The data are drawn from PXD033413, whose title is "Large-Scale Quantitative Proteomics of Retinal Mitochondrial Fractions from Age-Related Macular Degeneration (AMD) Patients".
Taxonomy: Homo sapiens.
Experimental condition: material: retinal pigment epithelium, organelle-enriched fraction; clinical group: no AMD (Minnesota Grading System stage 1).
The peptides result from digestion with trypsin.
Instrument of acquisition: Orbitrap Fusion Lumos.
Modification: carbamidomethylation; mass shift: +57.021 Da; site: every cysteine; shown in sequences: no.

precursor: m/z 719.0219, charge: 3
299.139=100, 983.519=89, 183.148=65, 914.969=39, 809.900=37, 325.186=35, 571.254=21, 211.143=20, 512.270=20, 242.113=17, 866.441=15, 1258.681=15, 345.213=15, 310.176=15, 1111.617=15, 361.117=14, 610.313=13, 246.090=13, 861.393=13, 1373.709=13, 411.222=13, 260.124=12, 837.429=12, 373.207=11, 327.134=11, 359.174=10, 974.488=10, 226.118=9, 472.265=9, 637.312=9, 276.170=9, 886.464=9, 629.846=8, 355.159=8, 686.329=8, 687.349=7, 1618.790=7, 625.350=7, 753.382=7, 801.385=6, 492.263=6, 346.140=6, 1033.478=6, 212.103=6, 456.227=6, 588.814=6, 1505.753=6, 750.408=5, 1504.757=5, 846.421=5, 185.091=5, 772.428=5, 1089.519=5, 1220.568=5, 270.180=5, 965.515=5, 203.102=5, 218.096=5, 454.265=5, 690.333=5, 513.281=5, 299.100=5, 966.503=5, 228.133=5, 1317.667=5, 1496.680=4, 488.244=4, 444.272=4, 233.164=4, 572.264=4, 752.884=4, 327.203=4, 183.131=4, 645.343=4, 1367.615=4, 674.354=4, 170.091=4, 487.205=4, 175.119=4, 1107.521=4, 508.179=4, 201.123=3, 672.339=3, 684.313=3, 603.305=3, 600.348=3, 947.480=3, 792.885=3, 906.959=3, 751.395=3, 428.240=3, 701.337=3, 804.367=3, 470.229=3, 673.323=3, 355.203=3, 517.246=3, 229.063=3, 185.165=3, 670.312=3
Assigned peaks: 310.176 -> y(2), 411.222 -> y(3), 512.270 -> y(4), 625.350 -> y(5), 772.428 -> y(6), 886.464 -> y(7), 983.519 -> y(8), 492.263 -> y(8)^2, 1111.617 -> y(9), 1258.681 -> y(10), 629.846 -> y(10)^2, 1373.709 -> y(11), 1504.757 -> y(12), 752.884 -> y(12)^2, 1618.790 -> y(13), 809.900 -> y(13)^2, 866.441 -> y(14)^2, 914.969 -> y(15)^2, 610.313 -> y(15)^3, 327.134 -> b(2), 965.515 -> y(8)-18, 801.385 -> y(13)-17^2, 299.139 -> a(2), 183.148 -> internal PI-28, 185.091 -> internal TT-18, 203.102 -> internal TT, 211.143 -> internal PI, 212.103 -> internal PN, 218.096 -> internal NM-28, 228.133 -> internal IN, 246.090 -> internal NM, 276.170 -> internal FK, 325.186 -> internal PIN, 359.174 -> internal INM, 361.117 -> internal NMD, 456.227 -> internal PINM, 571.254 -> internal PINMD, 674.354 -> internal PNFITT, 753.382 -> y(12)^2 isotope, 1505.753 -> y(12) isotope
Hits: {"YYPINMDFKPNFITTYK": "99%"}
Molecular formula: C104H147N21O27S
Precursor mass error: -2.7 ppm
Matched intensity: 68%
Bond coverage: 14 of 16
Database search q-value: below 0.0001
From protein: Electrogenic sodium bicarbonate cotransporter 4 (SLC4A5, Q9BY07)
Protein positions: 662-678
Protein's organism: Homo sapiens
Precursor neutral mass: 2154.044 Da
Residues whose order the peaks leave open: Y16-K17
Likely also present: KNPMTNYTTVPQEFMDHSISPFMR (4+, m/z 718.59): 175.119 -> y(1), 637.312 -> y(5), 686.329 -> b(6), 837.429 -> y(7), 974.488 -> y(8), 1089.519 -> y(9), 1367.615 -> y(11)